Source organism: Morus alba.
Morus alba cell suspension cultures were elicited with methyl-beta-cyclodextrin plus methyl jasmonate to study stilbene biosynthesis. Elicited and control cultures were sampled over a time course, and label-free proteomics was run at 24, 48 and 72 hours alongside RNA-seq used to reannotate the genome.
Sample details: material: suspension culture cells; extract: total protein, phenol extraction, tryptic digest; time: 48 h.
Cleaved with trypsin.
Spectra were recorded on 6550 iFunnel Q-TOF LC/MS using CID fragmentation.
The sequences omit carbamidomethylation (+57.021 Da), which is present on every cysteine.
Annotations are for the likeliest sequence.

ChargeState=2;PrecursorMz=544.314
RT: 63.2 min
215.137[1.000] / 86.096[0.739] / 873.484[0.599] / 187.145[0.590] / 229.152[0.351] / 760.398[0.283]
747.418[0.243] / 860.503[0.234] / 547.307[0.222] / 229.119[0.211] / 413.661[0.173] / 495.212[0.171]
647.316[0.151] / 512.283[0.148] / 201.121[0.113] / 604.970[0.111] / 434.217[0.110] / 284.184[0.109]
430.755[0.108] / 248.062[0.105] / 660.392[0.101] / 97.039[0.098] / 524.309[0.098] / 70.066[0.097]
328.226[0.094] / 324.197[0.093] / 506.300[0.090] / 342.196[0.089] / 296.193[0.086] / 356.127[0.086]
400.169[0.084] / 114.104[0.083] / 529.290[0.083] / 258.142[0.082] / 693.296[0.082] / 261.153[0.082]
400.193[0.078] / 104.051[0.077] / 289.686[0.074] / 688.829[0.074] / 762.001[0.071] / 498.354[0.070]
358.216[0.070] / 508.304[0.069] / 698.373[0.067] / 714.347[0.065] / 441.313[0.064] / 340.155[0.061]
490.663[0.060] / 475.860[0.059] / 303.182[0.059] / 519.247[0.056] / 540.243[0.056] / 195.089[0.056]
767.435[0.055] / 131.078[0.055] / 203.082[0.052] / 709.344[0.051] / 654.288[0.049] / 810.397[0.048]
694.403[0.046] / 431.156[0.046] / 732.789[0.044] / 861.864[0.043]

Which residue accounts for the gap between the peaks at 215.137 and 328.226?
Observed difference: 113.089. Matching residue: leucine or isoleucine (L/I). Residue mass: 113.084.

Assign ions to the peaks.
m/z 519.247: y4+
m/z 647.316: y5+
m/z 760.398: y6+
m/z 873.484: y7+
m/z 215.137: b2+
m/z 328.226: b3+
m/z 441.313: b4+
m/z 258.142: y2-H2O+
m/z 187.145: a2+
m/z 86.096: immonium L/I

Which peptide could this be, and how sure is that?
  TLLLQGWEK | 90%

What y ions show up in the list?
y4, y5, y6 and y7.

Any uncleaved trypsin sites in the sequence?
Count: 0.